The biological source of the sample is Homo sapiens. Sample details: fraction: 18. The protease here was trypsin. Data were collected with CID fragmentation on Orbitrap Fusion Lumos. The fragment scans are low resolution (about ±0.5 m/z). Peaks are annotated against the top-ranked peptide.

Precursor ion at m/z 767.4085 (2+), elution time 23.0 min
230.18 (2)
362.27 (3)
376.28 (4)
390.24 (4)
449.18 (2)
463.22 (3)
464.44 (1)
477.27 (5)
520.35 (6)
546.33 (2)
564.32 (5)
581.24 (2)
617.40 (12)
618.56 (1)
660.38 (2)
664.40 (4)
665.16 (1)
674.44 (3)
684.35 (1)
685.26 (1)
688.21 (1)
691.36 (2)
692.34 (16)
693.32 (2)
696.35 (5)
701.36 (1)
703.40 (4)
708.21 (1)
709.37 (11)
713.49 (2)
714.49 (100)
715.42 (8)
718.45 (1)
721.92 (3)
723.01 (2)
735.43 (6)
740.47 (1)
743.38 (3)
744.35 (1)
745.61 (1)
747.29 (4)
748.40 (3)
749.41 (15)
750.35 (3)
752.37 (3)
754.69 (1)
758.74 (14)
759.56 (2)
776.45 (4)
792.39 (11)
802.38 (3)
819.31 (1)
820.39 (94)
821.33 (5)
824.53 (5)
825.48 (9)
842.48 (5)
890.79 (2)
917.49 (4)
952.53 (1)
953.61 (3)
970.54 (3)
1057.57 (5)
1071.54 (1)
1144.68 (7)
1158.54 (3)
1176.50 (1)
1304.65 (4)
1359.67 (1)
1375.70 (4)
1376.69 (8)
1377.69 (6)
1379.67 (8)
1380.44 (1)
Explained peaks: 362.27: a1, 376.28: y1, 390.24: b1, 463.22: y2, 477.27: b2, 520.35: y3, 564.32: b3, 617.40: y4, 618.56: y4 13C, 664.40: a4, 674.44: b4-18, 692.34: b4, 693.32: b4 13C, 696.35: y5-18, 714.49: y5, 715.42: y5 13C, 758.74: p-18^2+, 792.39: a5, 802.38: b5-18, 820.39: b5, 821.33: b5 13C, 824.53: y6-18, 825.48: y6-17, 842.48: y6, 917.49: b6, 953.61: y7-17, 970.54: y7, 1057.57: y8, 1071.54: b8, 1144.68: y9, 1158.54: b9
Matches:
  (tmt)-C(cam)SSQQPPGSK(tmt) (very high)
PTMs: a TMT 6/10/11-plex tag on the N-terminus, carbamidomethylation on C1 and a TMT 6/10/11-plex tag on K10; Error: +0.1 ppm; Bonds covered: 9 of 9; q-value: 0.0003; Source protein: CDK5 regulatory subunit-associated protein 2 (CDK5RAP2, Q96SN8); Protein's organism: Homo sapiens; Precursor neutral mass: 1532.802 Da